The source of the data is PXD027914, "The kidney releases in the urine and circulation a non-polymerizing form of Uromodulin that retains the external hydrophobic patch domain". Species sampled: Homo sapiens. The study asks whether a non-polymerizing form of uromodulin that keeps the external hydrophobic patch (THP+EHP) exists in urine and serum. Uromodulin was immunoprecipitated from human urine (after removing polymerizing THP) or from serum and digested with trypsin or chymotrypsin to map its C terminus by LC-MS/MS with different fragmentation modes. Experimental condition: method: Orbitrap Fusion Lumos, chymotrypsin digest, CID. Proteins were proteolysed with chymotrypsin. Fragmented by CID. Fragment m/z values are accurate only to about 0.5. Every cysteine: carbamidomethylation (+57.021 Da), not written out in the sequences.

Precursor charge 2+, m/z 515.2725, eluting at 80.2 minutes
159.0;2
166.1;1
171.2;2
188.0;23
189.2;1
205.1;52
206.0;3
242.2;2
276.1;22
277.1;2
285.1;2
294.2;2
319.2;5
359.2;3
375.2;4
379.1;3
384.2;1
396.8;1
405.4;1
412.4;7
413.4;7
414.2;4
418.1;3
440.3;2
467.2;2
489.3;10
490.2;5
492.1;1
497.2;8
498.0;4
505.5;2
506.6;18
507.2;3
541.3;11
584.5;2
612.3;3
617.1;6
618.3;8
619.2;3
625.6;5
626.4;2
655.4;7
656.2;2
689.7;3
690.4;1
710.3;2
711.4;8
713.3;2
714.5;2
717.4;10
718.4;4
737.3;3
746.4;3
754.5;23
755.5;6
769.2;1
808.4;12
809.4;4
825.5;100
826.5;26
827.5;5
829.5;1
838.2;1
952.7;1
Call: AVLQENVAW
Estimated confidence: 0.99
Modifications: none | Backbone bonds with an ion: 6 of 8 | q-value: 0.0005 | Source protein: IgGFc-binding protein (FCGBP, Q9Y6R7) | Order not shown by the fragments: A1-L3
Matched peaks:
825.5	b8
205.1	y1
826.5	b8 iso1
754.5	b7
188.0	y1-NH3
276.1	y2
506.6	parent-H2O²⁺
808.4	b8-NH3
541.3	b5
489.3	y4
618.3	y5
655.4	b6
412.4	b4
755.5	b7 iso1
375.2	y3
809.4	b8-NH3 iso1
737.3	b7-NH3
746.4	y6
619.2	y5 iso1
656.2	b6 iso1